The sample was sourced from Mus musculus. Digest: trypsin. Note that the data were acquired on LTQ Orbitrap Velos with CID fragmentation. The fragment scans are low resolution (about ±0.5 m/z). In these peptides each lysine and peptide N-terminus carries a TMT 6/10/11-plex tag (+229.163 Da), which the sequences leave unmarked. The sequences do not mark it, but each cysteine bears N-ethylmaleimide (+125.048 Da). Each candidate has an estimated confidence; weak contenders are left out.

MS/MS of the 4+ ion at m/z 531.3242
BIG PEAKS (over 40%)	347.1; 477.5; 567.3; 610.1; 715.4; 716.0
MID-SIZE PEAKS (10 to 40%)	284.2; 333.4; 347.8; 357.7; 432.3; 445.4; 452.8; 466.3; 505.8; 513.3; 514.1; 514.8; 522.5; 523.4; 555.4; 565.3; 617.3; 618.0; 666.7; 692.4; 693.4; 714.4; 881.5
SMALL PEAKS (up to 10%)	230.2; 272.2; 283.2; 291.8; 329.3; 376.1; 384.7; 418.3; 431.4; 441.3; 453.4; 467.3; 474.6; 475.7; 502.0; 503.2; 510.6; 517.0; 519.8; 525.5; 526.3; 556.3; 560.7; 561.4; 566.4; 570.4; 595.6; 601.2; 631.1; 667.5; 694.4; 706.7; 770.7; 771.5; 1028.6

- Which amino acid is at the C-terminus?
  Arginine, written R.

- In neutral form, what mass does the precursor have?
  Using (m/z − 1.00728) × 4, the mass is 2121.268 Da.

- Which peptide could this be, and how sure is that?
  VHVQPVITDLVHGLLPR
Estimated probability: 0.99

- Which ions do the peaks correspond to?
  347.1 (b4^2 or y6^2), 715.4 (y13^2), 477.5 (y13^3), 610.1 (b9^2), 466.3 (b2), 693.4 (b4), 565.3 (b3), 555.4 (y5), 666.7 (b10^2), 617.3 (y11^2), 523.4 (b12^3), 452.8 (y8^2), 692.4 (y6), 445.4 (b6^2), 560.7 (y10^2), 694.4 (b4 M+1), 467.3 (b2 M+1), 566.4 (b3 M+1), 556.3 (y5 M+1), 272.2 (y2), 283.2 (b3^2), 510.6 (y9^2), 329.3 (b1)

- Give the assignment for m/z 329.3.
  The annotation at m/z 329.3 is b1, which stands for the first residue (V), charge 1+.